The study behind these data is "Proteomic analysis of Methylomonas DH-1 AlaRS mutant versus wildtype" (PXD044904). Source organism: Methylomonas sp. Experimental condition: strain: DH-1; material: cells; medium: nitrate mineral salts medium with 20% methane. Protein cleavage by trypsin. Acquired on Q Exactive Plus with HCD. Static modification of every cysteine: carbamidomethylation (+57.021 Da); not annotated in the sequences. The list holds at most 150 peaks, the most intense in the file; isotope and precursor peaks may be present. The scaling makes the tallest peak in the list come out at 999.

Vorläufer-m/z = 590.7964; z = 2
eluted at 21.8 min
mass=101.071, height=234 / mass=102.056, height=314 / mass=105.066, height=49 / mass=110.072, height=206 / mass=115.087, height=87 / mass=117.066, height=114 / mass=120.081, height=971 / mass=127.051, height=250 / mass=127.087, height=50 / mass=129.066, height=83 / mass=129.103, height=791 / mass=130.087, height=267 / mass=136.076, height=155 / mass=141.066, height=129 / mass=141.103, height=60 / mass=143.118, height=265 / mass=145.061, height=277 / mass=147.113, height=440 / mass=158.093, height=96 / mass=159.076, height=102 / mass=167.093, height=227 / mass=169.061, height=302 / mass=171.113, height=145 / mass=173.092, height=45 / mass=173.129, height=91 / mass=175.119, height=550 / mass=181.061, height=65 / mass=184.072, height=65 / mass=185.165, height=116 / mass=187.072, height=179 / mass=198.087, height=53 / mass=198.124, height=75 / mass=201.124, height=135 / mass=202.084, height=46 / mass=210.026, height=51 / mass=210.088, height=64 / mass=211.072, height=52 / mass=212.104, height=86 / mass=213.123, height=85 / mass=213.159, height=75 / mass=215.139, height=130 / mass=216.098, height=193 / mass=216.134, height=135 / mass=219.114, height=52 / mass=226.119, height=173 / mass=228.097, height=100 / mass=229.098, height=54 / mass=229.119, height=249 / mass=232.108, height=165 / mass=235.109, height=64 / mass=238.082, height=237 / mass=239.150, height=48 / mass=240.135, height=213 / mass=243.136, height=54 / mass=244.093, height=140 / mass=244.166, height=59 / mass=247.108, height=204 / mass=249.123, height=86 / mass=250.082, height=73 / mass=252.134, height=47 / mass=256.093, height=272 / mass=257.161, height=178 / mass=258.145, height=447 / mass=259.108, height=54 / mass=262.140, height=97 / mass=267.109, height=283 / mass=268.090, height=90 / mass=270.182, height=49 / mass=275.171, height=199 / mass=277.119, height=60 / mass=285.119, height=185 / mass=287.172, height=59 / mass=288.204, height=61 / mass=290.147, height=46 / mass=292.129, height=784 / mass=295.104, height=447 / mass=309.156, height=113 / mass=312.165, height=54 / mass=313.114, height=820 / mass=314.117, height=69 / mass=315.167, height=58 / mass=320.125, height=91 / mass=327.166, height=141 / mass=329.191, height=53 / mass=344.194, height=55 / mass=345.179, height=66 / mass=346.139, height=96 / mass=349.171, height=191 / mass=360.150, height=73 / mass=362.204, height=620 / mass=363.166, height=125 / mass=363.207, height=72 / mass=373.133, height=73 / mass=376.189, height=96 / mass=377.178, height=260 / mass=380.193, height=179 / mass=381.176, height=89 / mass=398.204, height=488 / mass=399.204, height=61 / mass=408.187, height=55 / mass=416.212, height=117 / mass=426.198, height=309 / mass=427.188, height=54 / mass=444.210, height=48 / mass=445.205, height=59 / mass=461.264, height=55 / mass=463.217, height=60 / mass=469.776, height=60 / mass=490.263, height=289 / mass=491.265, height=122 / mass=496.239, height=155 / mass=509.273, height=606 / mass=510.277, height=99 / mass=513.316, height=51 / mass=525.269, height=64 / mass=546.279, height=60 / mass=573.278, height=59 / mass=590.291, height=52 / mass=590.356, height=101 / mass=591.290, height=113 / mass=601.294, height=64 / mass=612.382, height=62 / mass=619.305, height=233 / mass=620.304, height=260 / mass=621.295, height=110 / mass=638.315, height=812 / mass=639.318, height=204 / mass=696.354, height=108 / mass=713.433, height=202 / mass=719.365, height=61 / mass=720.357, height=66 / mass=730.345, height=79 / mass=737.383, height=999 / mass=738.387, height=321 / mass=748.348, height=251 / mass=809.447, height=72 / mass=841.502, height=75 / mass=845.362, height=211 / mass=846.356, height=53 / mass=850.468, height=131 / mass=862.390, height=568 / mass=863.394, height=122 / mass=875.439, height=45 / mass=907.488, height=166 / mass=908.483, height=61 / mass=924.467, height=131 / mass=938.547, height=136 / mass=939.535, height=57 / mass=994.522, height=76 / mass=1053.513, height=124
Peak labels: 147.113 [y1 +K], 275.171 [y2 +Q], 362.204 [y3 +S], 509.273 [y4 +F], 638.315 [y5 +E], 737.383 [y6 +V], 850.468 [y7 +L], 907.488 [y8 +G], 994.522 [y9 +S], 187.072 [b2 +EG], 444.210 [b5 +SGL], 129.103 [y1-H2O], 130.087 [y1-NH3], 257.161 [y2-H2O], 258.145 [y2-NH3], 344.194 [y3-H2O], 345.179 [y3-NH3], 491.265 [y4-H2O], 620.304 [y5-H2O], 621.295 [y5-NH3], 720.357 [y6-NH3], 169.061 [b2-H2O], 256.093 [b3-H2O], 313.114 [b4-H2O], 426.198 [b5-H2O], 525.269 [b6-H2O], 102.056 [a1], 159.076 [a2], 416.212 [a5], 184.072 [internal-GSG-H2O], 202.084 [internal-GSG], 270.182 [internal-GLV], 315.167 [internal-GSGL], 363.166 [internal-FSQ], 376.189 [internal-VEF], 463.217 [internal-VEFS], 101.071 [Imm-Q], 120.081 [Imm-F], 314.117 [b4-H2O isotope], 363.207 [y3 isotope], 510.277 [y4 isotope], 639.318 [y5 isotope], 738.387 [y6 isotope]
Peptide call: EGSGLVEFSQK
Confidence in the match: 0.99
Calculated monoisotopic mass: 1179.5772 Da
Share of listed intensity explained: 45%
Cleavages seen: 9 of 10
Order taken from the database: E1-G2